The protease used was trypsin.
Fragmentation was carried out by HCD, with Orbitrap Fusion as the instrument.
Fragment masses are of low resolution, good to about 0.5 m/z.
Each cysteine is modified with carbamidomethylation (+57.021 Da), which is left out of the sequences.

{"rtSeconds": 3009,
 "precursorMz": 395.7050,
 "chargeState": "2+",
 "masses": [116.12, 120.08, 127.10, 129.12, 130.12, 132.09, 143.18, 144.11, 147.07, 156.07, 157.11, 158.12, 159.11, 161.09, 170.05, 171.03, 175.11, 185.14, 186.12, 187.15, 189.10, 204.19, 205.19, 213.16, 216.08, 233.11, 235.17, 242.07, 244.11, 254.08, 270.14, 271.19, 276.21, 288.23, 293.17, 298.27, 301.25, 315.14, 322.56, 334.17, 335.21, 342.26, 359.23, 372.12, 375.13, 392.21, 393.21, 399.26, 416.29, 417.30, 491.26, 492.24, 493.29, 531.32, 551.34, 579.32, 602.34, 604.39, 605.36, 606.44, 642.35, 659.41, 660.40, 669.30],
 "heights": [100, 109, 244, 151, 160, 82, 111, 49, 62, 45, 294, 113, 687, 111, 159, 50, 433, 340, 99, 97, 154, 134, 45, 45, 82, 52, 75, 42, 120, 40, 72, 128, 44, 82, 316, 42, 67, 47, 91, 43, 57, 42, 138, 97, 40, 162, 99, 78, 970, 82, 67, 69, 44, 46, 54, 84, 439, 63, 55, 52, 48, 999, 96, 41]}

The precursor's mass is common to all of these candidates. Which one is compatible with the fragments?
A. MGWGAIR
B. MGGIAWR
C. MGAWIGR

A: MGWGAIR.

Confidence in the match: almost certain
Labelled peaks: 157.11 -> y1-H2O; 159.11 -> Imm-W; 161.09 -> a2; 175.11 -> y1; 189.10 -> b2; 271.19 -> y2-NH3; 288.23 -> y2; 342.26 -> y3-NH3; 359.23 -> y3; 375.13 -> b3; 399.26 -> y4-NH3; 416.29 -> y4; 417.30 -> y4 13C; 602.34 -> y5; 642.35 -> y6-NH3; 659.41 -> y6; 660.40 -> y6 13C